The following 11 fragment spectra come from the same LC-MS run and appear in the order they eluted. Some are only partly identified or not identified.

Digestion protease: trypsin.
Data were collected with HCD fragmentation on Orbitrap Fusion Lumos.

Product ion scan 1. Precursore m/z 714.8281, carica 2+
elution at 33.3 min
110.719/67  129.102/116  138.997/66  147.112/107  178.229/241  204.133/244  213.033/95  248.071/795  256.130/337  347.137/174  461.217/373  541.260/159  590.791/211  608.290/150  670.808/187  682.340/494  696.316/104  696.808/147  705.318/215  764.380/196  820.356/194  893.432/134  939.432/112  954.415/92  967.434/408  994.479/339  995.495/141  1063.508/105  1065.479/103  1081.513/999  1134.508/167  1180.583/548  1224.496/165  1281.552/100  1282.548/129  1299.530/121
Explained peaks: 1081.51 (y9), 248.07 (b2), 1180.58 (y10), 967.43 (b8), 461.22 (y4), 994.48 (y8), 204.13 (y2), 705.32 (p-H2O^2+), 590.79 (y10^2+), 764.38 (y6), 820.36 (b7), 670.81 (y11^2+), 347.14 (b3), 1224.50 (b10), 541.26 (y9^2+), 608.29 (y5), 893.43 (y7), 1282.55 (b11 13C), 129.10 (y1-H2O), 939.43 (a8), 147.11 (y1), 1063.51 (y9-H2O), 1281.55 (b11)
Likeliest peptide: SC[+57.0215]VSTERFPC[+57.0215]GK with an M+1 precursor, probability 99%
Calculated mass: 1426.6333 Da; Explained intensity: 74%; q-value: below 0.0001; Neutral mass: 1427.642 Da (M+1 peak)

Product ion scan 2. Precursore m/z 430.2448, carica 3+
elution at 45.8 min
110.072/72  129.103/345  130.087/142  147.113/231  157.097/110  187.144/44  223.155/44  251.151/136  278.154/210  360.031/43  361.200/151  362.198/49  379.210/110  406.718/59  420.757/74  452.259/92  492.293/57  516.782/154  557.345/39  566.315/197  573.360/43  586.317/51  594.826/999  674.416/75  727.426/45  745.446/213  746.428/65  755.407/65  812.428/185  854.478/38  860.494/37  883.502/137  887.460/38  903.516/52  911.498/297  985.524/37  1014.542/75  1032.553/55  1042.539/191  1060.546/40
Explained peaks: 594.83 (y10^2+), 129.10 (a2), 911.50 (b8), 147.11 (y1), 278.15 (y2), 566.32 (y9^2+), 516.78 (y8^2+), 130.09 (y1-NH3), 883.50 (a8), 157.10 (b2), 452.26 (y7^2+), 1014.54 (y8-H2O), 1032.55 (y8), 903.52 (y7), 586.32 (y10-NH3^2+)
Likeliest peptide: VGVELREQVMK with an M+1 precursor, probability 99%
Calculated mass: 1286.7017 Da; Explained intensity: 62%; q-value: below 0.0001; Neutral mass: 1287.713 Da (M+1 peak)

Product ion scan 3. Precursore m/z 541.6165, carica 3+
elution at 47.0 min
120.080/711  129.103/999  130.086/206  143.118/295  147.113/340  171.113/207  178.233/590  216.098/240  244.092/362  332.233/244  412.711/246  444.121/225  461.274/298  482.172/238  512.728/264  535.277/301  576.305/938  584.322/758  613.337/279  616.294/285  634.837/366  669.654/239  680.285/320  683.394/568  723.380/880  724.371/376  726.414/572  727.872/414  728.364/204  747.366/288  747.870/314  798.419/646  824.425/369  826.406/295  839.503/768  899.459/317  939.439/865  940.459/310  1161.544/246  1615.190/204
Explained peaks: 129.10 (y1-H2O), 576.31 (y5), 723.38 (y6), 939.44 (y8), 584.32 (b5), 120.08 (immonium F), 798.42 (b7), 683.39 (b6), 824.43 (y7), 147.11 (y1), 899.46 (b8), 747.87 (y13^2+ 13C), 535.28 (p-H2O^3+), 461.27 (y4), 143.12 (internal-AV-CO), 747.37 (y13^2+), 412.71 (y7^2+), 1161.54 (b10), 332.23 (y3), 171.11 (internal-AV), 130.09 (y1-NH3)
Likeliest peptide: KPWTAVDTFDEGKK with an M+1 precursor, probability 99%
Calculated mass: 1620.8148 Da; Explained intensity: 61%; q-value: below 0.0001; Neutral mass: 1621.828 Da (M+1 peak)

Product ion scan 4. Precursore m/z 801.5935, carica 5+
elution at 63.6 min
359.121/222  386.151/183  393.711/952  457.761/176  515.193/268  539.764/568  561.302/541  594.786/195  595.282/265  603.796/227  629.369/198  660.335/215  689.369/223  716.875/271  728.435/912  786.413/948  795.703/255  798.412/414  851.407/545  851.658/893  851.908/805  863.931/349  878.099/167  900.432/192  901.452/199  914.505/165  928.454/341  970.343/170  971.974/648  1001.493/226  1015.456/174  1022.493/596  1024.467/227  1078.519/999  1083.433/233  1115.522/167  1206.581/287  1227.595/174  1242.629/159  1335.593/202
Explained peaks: 393.71 (y7^2+), 786.41 (y7), 728.44 (b8), 1022.49 (b19-H2O^2+), 561.30 (y5), 515.19 (internal-PC[+57.0215]QE), 1001.49 (y9), 689.37 (y6), 629.37 (b7), 386.15 (internal-PC[+57.0215]Q), 1227.60 (y11), 1242.63 (b12)
Likeliest peptide: KATTVAGVPC[+57.0215]QEWAAQEPHQHSIFTPETNPQSGLER with an M+2 precursor, probability 60%
Neutral mass: 4002.931 Da (M+2 peak)

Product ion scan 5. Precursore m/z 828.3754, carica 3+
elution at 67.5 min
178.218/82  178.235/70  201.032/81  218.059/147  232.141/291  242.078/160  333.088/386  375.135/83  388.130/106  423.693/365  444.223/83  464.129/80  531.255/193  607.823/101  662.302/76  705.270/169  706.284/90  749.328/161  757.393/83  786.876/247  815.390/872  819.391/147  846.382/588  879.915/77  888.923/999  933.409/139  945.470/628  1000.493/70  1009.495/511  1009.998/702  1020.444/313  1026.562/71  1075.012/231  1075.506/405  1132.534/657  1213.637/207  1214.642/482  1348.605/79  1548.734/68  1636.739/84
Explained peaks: 888.92 (y17^2+), 815.39 (y16^2+), 1010.00 (y19^2+ 13C), 1132.53 (y21^2+), 945.47 (y18^2+), 846.38 (y8), 1009.50 (y19^2+), 1075.51 (y20^2+ 13C), 333.09 (b3), 423.69 (y8^2+), 1020.44 (y10), 232.14 (y2), 786.88 (y15^2+), 1075.01 (y20^2+), 531.26 (y5), 705.27 (b6), 749.33 (y7), 218.06 (b2), 933.41 (y9), 375.14 (internal-DMQ), 444.22 (y4), 464.13 (b4), 879.92 (y17-H2O^2+), 662.30 (y6), 1000.49 (y19-H2O^2+)
Likeliest peptide: GC[+57.0215]DMQLFGPRGEISSPSMSPDGR with an M+2 precursor, probability 99%
Calculated mass: 2480.0883 Da; Explained intensity: 82%; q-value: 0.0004; Neutral mass: 2482.104 Da (M+2 peak)

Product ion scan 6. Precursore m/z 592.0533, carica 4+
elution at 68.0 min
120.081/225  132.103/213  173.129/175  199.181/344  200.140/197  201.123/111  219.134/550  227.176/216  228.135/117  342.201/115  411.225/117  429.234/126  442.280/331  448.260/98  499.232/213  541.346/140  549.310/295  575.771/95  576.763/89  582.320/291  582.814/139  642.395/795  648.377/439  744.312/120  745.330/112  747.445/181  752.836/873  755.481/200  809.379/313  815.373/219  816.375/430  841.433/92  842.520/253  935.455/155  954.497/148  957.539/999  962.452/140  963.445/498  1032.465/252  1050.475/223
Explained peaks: 957.54 (y9-H2O), 752.84 (b13^2+), 648.38 (y6), 809.38 (b14^2+), 549.31 (y5), 842.52 (y8-H2O), 120.08 (immonium F), 747.45 (y7), 448.26 (y4)
Likeliest peptide: RTGTLQSHFC[+57.0215]NSDLVVTGMIK with an M+1 precursor, probability 90%
Calculated mass: 2363.1726 Da; Explained intensity: 35%; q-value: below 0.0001; Neutral mass: 2364.184 Da (M+1 peak)

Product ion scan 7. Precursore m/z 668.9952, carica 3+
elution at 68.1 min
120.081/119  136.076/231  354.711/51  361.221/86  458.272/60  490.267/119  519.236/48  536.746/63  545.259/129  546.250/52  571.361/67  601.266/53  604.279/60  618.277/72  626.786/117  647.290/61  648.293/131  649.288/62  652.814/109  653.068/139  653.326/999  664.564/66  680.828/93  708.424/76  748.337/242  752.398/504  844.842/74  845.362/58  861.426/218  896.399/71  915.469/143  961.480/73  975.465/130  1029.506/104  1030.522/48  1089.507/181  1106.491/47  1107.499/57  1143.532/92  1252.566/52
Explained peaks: 653.33 (y5), 752.40 (y6), 748.34 (b6), 136.08 (immonium Y), 861.43 (b7), 1089.51 (b9), 915.47 (y7), 975.47 (b8), 545.26 (b9^2+), 120.08 (immonium F), 490.27 (y4), 626.79 (b10^2+), 1029.51 (y8), 1143.53 (y9), 361.22 (y3), 618.28 (b10-NH3^2+), 536.75 (b9-NH3^2+), 601.27 (b5), 1252.57 (b10)
Likeliest peptide: NNRESFLNNYVYEVSR with an M+1 precursor, probability 99%
Calculated mass: 2002.9497 Da; Explained intensity: 71%; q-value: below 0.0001; Neutral mass: 2003.964 Da (M+1 peak)

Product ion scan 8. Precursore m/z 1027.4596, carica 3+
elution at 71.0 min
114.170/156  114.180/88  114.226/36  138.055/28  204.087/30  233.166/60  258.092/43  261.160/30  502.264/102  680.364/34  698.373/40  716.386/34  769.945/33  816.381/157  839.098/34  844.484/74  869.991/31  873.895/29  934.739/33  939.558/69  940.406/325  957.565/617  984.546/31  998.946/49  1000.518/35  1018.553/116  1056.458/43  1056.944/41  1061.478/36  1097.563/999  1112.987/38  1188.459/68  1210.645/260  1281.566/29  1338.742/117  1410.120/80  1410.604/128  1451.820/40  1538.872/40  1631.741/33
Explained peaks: 940.41 (y25^3+), 816.38 (y15^2+), 502.26 (y5), 1410.12 (y25^2+), 233.17 (a2), 998.95 (y18^2+), 1056.46 (y19^2+), 1112.99 (y20^2+), 1061.48 (y9), 1631.74 (y15), 261.16 (b2), 1281.57 (y23^2+), 873.90 (y16^2+)
Likeliest peptide: FLPC[+57.0215]SSYLDSYDPSTGEVYC[+57.0215]HVPNSGK with an M+1 precursor, probability 90%
Calculated mass: 3078.3375 Da; Explained intensity: 24%; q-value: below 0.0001; Neutral mass: 3079.357 Da (M+1 peak)

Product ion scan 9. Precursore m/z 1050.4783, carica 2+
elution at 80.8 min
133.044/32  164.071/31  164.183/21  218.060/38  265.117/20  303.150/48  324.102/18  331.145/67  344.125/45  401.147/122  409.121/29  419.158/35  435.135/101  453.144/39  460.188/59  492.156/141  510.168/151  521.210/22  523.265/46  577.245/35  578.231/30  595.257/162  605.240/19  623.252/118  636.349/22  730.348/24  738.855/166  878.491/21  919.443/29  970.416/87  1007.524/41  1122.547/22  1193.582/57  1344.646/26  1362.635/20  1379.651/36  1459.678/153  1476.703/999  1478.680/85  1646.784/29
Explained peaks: 1476.70 (y13), 738.86 (y13^2+), 595.26 (a5), 1459.68 (y13-NH3), 510.17 (b4), 492.16 (b4-H2O), 623.25 (b5), 435.14 (b3-H2O), 331.15 (internal-C[+57.0215]GI), 1193.58 (y10), 523.27 (y4), 1007.52 (y8), 453.14 (b3), 218.06 (internal-C[+57.0215]G), 1379.65 (y12), 133.04 (immonium C(cam)), 730.35 (y13-NH3^2+), 1122.55 (y9), 636.35 (y5), 1362.64 (y12-NH3), 265.12 (a2), 605.24 (b5-H2O), 324.10 (internal-YC[+57.0215])
Likeliest peptide: EYC[+57.0215]GIPGEADEELLRFSN with an M+1 precursor, probability 99%
Calculated mass: 2097.9313 Da; Explained intensity: 77%; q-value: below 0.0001; Neutral mass: 2098.942 Da (M+1 peak)

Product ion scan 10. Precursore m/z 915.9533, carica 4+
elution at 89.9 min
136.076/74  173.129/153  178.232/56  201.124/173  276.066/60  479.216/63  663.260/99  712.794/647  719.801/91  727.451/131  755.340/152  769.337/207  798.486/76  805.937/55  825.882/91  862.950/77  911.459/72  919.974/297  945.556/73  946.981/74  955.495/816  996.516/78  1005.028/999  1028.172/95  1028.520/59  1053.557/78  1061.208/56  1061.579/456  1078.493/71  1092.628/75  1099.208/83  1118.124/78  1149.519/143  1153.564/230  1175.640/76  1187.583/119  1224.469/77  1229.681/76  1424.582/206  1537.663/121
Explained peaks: 1005.03 (y17^2+), 955.50 (y16^2+), 712.79 (b12^2+), 1061.58 (y18^2+), 919.97 (y15^2+), 1153.56 (y29^3+), 769.34 (b13^2+), 1424.58 (b12), 201.12 (b2), 173.13 (a2), 1149.52 (b10), 727.45 (y6), 1537.66 (b13), 825.88 (b14^2+), 1099.21 (y28^3+), 996.52 (y17-NH3^2+), 862.95 (y14^2+), 1229.68 (y10), 798.49 (y7), 1092.63 (y9), 136.08 (immonium Y), 946.98 (y16-NH3^2+), 945.56 (y8), 911.46 (y15-NH3^2+), 1078.49 (b9), 479.22 (b4), 276.07 (internal-C[+57.0215]D), 805.94 (y13^2+)
Likeliest peptide: VTYDVNRDDAC[+57.0215]DLLVANNYFAHFFAPQNLKK with an M+2 precursor, probability 99%
Calculated mass: 3657.7675 Da; Explained intensity: 85%; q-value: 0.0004; Neutral mass: 3659.784 Da (M+2 peak)

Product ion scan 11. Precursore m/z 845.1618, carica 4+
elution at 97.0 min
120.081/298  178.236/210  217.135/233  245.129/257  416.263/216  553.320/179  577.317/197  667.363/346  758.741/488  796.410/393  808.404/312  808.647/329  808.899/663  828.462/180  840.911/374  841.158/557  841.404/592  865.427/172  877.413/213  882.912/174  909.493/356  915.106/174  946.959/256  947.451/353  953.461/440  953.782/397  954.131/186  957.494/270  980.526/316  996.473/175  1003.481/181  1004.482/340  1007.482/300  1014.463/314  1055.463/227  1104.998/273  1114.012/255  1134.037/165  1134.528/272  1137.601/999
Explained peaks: 841.40 (p-NH3^4+ 13C2), 841.16 (p-NH3^4+ 13C), 796.41 (y7), 840.91 (p-NH3^4+), 909.49 (y8), 667.36 (y6), 980.53 (y9), 1014.46 (y17^2+), 1007.48 (y26^3+), 120.08 (immonium F), 245.13 (b2), 217.14 (a2), 416.26 (y4), 877.41 (y23^3+), 553.32 (y5), 915.11 (y24^3+)
Likeliest peptide: FPLYNLGFGNNLNYNFLENMALENHGLAR with a sodium ion in place of a proton (+21.982 Da) (unlocalised), probability 40%
Neutral mass: 3376.618 Da